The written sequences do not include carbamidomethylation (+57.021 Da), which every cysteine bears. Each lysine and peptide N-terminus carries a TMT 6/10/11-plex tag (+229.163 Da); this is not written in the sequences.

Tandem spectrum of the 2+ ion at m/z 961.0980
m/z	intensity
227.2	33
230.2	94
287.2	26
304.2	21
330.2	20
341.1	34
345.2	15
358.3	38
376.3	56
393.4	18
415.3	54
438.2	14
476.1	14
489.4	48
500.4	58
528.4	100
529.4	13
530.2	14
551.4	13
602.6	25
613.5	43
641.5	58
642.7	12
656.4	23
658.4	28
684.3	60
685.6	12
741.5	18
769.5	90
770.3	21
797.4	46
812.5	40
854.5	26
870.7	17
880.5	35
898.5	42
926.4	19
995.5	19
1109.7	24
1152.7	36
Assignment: QGLLQPENPLLLK
Confidence: 0.99
Mods: only the fixed ones | Formula: C83[13C]8H155N19[15N]2O23 | Precursor mass error: +0.0 ppm | Backbone bonds with an ion: 10 of 12 | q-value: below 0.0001 | Species: Mus musculus | Order not fixed by the main ion series: P6-E7, P9-L10
Assigned peaks: y1 +K = 376.3, y2 +L = 489.4, y3 +L = 602.6, y5 +PL = 812.5, y8 +PEN = 1152.7, b1 +Q = 358.3, b2 +G = 415.3, b3 +L = 528.4, b4 +L = 641.5, b5 +Q = 769.5, b7 +PE = 995.5, b8 +N = 1109.7, a1 = 330.2, a3 = 500.4, a4 = 613.5, a5 = 741.5, b3 isotope = 529.4, b5 isotope = 770.3

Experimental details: In terms of species, the sample is from Mus musculus. enzyme=trypsin. Run on Orbitrap Eclipse. Fragment tolerance: 0.5 m/z.